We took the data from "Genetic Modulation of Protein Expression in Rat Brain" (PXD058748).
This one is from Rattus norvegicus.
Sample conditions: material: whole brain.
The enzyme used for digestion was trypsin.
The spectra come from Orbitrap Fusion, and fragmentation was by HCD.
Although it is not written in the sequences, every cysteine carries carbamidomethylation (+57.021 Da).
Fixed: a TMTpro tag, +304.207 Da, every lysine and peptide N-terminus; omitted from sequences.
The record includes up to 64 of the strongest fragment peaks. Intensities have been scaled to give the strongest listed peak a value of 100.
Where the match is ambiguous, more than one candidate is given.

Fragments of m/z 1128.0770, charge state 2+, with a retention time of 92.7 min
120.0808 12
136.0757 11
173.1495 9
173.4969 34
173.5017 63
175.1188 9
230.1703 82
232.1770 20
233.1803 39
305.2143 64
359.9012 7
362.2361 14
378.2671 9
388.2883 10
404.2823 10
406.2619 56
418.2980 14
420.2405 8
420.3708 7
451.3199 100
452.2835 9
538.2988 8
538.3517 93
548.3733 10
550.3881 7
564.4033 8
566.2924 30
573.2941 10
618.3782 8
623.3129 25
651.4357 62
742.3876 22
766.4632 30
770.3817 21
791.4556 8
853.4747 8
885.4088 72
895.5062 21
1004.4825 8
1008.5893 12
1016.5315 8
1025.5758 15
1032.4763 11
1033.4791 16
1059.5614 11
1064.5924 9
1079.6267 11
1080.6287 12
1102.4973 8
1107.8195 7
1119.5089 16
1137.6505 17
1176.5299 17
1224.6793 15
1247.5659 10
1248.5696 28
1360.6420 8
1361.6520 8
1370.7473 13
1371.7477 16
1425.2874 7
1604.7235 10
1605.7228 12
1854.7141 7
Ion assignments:
451.3199 → y1
538.3517 → y2
651.4357 → y3
766.4632 → y4
895.5062 → y5
1008.5893 → y6
1079.6267 → y7
1370.7473 → y10
406.2619 → b1
566.2924 → b2
623.3129 → b3
770.3817 → b4
885.4088 → b5
1032.4763 → b6
1119.5089 → b7
1176.5299 → b8
1247.5659 → b9
1360.6420 → b10
1604.7235 → b12
378.2671 → a1
538.2988 → a2
742.3876 → a4
1004.4825 → a6
120.0808 → immonium F
305.2143 → intact tag
1080.6287 → y7 M+1
1361.6520 → b10 M+1
1371.7477 → y10 M+1
1605.7228 → b12 M+1
Candidate peptides:
#1 TCGFDFSGALEDISK (near certain)
Elemental formula: C87[13C]14H157N19[15N]4O32S
Calculated monoisotopic mass: 2254.1437 Da
Intensity explained: 59%
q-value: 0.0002
Residues whose order the peaks leave open: none